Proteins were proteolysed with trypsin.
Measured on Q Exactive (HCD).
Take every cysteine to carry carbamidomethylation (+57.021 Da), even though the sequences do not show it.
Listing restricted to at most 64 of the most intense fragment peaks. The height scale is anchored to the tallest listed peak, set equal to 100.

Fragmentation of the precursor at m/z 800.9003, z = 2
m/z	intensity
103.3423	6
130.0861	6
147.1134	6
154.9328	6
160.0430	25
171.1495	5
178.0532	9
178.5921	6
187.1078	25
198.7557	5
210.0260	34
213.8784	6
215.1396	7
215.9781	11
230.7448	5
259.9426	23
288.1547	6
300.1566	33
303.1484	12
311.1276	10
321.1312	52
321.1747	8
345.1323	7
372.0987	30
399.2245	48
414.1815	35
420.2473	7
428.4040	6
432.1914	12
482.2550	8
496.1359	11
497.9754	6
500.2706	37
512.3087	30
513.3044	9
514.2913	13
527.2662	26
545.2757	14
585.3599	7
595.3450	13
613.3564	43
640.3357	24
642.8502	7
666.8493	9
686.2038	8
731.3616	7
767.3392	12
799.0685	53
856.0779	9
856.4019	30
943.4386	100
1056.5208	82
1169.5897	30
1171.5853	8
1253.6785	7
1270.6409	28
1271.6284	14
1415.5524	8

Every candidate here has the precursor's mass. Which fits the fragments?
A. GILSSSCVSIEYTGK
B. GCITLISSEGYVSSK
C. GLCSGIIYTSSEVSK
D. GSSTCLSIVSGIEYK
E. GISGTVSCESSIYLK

The answer is GCITLISSEGYVSSK, option B. b and y ions with a match: 2 for A, 11 for B, 2 for C, 1 for D and 1 for E.

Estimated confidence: very strong
Ions assigned:
- 147.1134: y1
- 321.1747: y3
- 420.2473: y4
- 640.3357: y6
- 856.4019: y8
- 943.4386: y9
- 1056.5208: y10
- 1169.5897: y11
- 1270.6409: y12
- 432.1914: b4
- 545.2757: b5
- 130.0861: y1-NH3
- 414.1815: b4-H2O
- 527.2662: b5-H2O
- 303.1484: a3
- 288.1547: internal ISS